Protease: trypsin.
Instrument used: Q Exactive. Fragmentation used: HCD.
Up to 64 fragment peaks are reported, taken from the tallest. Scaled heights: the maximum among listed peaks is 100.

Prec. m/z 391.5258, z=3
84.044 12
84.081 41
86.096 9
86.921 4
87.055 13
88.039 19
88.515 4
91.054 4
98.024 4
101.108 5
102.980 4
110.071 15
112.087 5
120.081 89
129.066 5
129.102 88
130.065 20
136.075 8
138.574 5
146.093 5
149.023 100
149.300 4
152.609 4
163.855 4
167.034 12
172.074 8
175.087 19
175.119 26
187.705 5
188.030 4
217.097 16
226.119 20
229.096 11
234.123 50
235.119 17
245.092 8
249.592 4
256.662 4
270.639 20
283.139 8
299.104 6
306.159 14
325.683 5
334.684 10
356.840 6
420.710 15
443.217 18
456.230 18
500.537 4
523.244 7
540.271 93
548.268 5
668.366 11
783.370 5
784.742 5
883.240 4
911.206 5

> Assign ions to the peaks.
84.081 Imm-K-17, 87.055 a1, 88.039 Imm-D, 101.108 Imm-K, 110.071 Imm-H, 112.087 Imm-R-17, 120.081 Imm-F, 129.066 internal AG, 175.119 y1, 234.123 a2, 235.119 internal PH, 245.092 b2-17, 270.639 y4^2, 306.159 y2, 334.684 y5^2, 420.710 y7^2, 443.217 y3, 456.230 y8^2, 523.244 y4-17, 540.271 y4, 668.366 y5

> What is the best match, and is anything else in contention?
NFAGDKPHMR
P(correct): 0.99

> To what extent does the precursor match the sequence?
The mass error is -0.1 ppm, as the calculated m/z is 391.5258.